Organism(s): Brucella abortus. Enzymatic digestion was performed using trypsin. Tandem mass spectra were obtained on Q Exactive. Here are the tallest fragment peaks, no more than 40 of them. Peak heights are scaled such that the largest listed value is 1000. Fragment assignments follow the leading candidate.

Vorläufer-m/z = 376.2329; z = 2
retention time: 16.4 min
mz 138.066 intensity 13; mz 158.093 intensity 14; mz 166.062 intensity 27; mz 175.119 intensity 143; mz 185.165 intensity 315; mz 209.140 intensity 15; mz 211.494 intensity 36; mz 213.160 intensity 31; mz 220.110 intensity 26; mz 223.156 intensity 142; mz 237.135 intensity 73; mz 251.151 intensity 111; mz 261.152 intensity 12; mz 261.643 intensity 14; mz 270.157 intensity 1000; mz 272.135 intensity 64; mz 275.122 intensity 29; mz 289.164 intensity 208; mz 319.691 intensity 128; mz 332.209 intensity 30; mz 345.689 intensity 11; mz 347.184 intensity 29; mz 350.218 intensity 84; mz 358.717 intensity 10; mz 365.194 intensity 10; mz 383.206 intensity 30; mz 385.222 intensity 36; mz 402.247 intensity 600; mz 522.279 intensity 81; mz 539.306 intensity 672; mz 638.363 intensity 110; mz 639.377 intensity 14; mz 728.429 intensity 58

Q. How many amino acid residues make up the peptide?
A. 7 residues.

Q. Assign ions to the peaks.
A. y5++ at 270.16; y5 at 539.31; y4 at 402.25; a2 at 185.17; y1 at 175.12; y6++ at 319.69; b3 at 350.22; y5-NH3 at 522.28; int(VH) at 237.14; y4-NH3 at 385.22; b2 at 213.16; b3-H2O at 332.21; int(VH-CO) at 209.14; y5-NH3++ at 261.64; y1-NH3 at 158.09; int(HGGL) at 365.19

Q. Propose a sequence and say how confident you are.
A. LVHGGLR
Posterior probability: 98%

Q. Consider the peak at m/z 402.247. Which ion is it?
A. The peak at m/z 402.247 is the ion y4, which here means the last 4 residues (GGLR), charge 1+.